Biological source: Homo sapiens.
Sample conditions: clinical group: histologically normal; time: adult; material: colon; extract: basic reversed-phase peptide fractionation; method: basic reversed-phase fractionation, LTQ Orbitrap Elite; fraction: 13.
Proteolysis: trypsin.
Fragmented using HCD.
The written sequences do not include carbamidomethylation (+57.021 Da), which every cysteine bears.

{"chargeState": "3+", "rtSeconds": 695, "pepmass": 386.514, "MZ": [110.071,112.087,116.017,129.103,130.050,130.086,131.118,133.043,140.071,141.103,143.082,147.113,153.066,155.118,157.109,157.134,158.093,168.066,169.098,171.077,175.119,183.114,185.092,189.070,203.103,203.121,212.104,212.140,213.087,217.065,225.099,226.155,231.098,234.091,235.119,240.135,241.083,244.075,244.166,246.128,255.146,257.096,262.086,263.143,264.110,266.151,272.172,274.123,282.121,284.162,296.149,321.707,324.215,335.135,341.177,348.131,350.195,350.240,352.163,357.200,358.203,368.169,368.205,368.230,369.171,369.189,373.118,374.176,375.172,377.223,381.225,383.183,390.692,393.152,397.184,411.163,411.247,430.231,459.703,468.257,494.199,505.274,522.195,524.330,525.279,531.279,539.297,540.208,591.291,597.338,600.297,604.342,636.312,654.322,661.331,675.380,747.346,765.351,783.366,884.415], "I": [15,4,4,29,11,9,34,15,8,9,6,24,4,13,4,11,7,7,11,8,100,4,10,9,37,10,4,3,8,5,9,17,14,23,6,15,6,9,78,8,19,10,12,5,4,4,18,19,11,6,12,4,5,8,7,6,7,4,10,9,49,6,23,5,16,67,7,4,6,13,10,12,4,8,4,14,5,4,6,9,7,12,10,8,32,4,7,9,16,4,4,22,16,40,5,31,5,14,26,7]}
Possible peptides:
  LCTEQ(+0.98)GSHPK [99%]
Modifications: deamidation on Q5 | Share of listed intensity explained: 31% | Bonds covered: 8 of 9 | Source protein: Myosin-11 (MYH11, P35749) | Protein's organism: Homo sapiens | Observed mass: 1156.520 Da | Residues the ladder does not order: L1-C2
Annotation: 110.071 is imm(H), 129.103 is y1-H2O, 130.086 is y1-NH3, 133.043 is imm(C(cam)), 147.113 is y1, 226.155 is y2-H2O, 244.166 is y2, 246.128 is a2, 263.143 is y5(2+), 264.110 is int GSH-H2O, 274.123 is b2, 282.121 is int GSH, 375.172 is b3, 381.225 is y3, 383.183 is y7-H2O(2+), 411.163 is int Q(+0.98)GSH, 468.257 is y4, 525.279 is y5, 636.312 is y6-H2O, 654.322 is y6, 765.351 is y7-H2O, 783.366 is y7, 884.415 is y8